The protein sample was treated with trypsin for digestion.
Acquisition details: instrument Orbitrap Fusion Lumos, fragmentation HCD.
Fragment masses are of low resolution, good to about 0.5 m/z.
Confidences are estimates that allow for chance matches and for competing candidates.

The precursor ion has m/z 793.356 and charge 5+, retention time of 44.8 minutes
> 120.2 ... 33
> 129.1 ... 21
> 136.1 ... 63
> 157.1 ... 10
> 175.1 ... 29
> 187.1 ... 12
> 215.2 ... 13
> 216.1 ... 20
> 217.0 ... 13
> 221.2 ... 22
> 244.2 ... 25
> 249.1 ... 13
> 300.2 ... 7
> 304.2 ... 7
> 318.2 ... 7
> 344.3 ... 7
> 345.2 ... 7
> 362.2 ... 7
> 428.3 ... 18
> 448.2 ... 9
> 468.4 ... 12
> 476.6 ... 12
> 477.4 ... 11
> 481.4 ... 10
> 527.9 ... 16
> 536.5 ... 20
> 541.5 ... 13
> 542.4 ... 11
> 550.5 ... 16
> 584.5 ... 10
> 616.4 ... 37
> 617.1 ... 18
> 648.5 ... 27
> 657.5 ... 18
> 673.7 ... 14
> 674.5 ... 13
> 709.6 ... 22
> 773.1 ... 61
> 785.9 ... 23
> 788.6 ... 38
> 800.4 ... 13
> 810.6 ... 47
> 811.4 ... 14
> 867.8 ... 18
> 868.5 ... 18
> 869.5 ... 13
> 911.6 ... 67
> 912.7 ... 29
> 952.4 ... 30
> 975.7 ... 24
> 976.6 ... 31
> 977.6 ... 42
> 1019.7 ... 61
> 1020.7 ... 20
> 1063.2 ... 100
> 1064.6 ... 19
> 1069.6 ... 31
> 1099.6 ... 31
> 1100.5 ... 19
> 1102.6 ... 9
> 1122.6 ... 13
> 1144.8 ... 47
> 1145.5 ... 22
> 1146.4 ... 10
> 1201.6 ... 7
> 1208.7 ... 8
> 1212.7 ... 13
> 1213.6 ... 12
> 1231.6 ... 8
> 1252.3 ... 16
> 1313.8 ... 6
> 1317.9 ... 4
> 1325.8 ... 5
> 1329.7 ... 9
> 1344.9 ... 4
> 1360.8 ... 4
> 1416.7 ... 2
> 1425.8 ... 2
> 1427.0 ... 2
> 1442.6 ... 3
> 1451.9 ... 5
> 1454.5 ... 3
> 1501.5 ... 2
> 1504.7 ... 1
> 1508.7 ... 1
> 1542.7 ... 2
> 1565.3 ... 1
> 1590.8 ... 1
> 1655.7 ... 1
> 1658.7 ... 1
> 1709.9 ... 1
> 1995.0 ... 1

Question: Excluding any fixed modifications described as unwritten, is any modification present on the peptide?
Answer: No reportable modification.

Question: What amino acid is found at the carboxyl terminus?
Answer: It is arginine (R).

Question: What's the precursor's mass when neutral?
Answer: 3961.744 Da. Working: subtract the proton mass 1.00728 from the m/z, then multiply by 5.

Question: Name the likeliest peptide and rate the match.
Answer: IQGHSEENGFITFSQYSSESDTTADYTTEKYRDR, 99%

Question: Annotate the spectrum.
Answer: y18^2+ 1063.2; y15^2+ 911.6; imm Y 136.1; y17^2+ 1019.7; y13^2+ 810.6; y19^2+ 1144.8; y9^2+ 616.4; imm F 120.2; b10 1099.6; b9 952.4; y1 175.1; y11^2+ 709.6; b10 M+1 1100.5; y3-18 428.3; b12^2+ 657.5; b10^2+ 550.5; y21^2+ 1252.3; y10^2+ 673.7; b11 1212.7; b9^2+ 476.6; b11 M+1 1213.6; y1-18 157.1; b8^2+ 448.2; y20^2+ 1208.7; y9 1231.6; b12 1313.8; y22^2+ 1325.8; b13-18 1442.6